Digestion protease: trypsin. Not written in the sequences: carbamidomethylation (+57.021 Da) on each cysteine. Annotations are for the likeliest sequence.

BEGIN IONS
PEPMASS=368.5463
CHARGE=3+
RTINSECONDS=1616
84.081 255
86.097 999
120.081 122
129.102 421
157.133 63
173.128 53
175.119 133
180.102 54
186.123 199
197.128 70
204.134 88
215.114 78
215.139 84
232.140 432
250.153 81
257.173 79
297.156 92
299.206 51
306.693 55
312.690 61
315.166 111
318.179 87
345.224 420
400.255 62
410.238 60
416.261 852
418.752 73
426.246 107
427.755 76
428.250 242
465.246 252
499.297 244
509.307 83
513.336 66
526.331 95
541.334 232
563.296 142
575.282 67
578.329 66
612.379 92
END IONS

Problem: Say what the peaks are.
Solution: 84.081 = immonium K-17, 86.097 = immonium L/I, 175.119 = y1, 186.123 = b2, 215.114 = y2-17, 232.140 = y2, 297.156 = b3-18, 315.166 = b3, 345.224 = y3, 400.255 = a4, 410.238 = b4-18, 416.261 = y4, 428.250 = b4, 499.297 = y5-64, 513.336 = a5, 541.334 = b5, 563.296 = y5, 612.379 = y6-64

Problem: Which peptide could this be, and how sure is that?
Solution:
- GKEILM[Oxidation]AIGR - 0.99
Likely co-fragmented peptide: GKVQLIFNGK (3+), giving 204.134 = y2, 318.179 = y3, 465.246 = y4, 526.331 = b5, 578.329 = y5